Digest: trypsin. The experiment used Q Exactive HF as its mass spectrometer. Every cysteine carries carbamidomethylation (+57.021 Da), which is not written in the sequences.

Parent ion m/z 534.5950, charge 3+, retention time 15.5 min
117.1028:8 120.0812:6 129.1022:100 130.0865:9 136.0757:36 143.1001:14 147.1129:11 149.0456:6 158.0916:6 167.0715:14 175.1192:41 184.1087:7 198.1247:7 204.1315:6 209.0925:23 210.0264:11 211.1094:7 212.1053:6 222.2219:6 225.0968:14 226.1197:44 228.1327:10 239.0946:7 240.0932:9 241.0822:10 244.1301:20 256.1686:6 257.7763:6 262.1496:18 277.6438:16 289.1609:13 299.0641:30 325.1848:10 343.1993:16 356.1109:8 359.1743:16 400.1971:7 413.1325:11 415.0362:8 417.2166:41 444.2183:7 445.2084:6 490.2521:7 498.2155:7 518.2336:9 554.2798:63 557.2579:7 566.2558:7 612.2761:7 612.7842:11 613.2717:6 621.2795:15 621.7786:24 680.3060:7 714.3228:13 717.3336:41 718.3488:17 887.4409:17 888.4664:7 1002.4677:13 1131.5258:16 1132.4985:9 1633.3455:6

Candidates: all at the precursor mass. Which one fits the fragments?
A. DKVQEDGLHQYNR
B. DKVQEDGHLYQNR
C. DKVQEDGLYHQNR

C, i.e. DKVQEDGLYHQNR.

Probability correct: 0.99
Marked peaks: Y immonium = 136.08, y1-NH3 = 158.09, y1 = 175.12, b2-H2O = 226.12, int. VQ = 228.13, b2 = 244.13, y4++ = 277.64, y2 = 289.16, b3-H2O = 325.18, b3 = 343.20, y5++ = 359.17, y3-NH3 = 400.20, y3 = 417.22, y4 = 554.28, y9-H2O++ = 557.26, y9++ = 566.26, y10-H2O++ = 621.28, y10-NH3++ = 621.78, b12++ = 714.32, y5 = 717.33, y7 = 887.44, y8 = 1002.47, y9 = 1131.53